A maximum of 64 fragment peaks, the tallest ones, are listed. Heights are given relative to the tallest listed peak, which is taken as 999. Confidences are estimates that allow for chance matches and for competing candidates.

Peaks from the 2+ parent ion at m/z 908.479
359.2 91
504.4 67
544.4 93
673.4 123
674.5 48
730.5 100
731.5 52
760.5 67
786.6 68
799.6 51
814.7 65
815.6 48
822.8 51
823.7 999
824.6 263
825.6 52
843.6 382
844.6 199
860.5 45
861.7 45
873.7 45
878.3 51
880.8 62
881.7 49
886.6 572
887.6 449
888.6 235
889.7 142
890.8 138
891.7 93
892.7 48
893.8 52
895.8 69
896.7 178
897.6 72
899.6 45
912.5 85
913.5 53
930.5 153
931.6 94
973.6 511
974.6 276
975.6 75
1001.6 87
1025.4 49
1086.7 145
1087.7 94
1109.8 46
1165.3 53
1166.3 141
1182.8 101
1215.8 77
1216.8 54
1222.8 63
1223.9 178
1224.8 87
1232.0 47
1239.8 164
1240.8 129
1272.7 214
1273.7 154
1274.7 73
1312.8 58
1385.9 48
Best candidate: VAPYLGELSPWVDTLR (prob. 0.99)
Molecular formula: C85H130N20O24; Intensity explained: 53%; Bonds covered: 8 of 15; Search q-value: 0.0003; Measured neutral mass: 1814.943 Da; Order not shown by the fragments: V1-A2, P3-Y4, P10-V12, D13-R16
Peaks accounted for: 504.4 = y4; 544.4 = b5; 730.5 = b7; 731.5 = b7 iso1; 823.7 = y14²⁺; 843.6 = b8; 844.6 = b8 iso1; 886.6 = y7; 899.6 = parent-H2O²⁺; 912.5 = b9-H2O; 930.5 = b9; 931.6 = b9 iso1; 973.6 = y8; 974.6 = y8 iso1; 1086.7 = y9; 1087.7 = y9 iso1; 1215.8 = y10; 1216.8 = y10 iso1; 1272.7 = y11; 1273.7 = y11 iso1; 1312.8 = b12; 1385.9 = y12

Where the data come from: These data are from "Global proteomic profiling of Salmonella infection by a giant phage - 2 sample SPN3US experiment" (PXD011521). Protease used: trypsin. The mass spectrometer used for acquisition was LTQ Orbitrap Velos. Fragment m/z values are accurate only to about 0.5.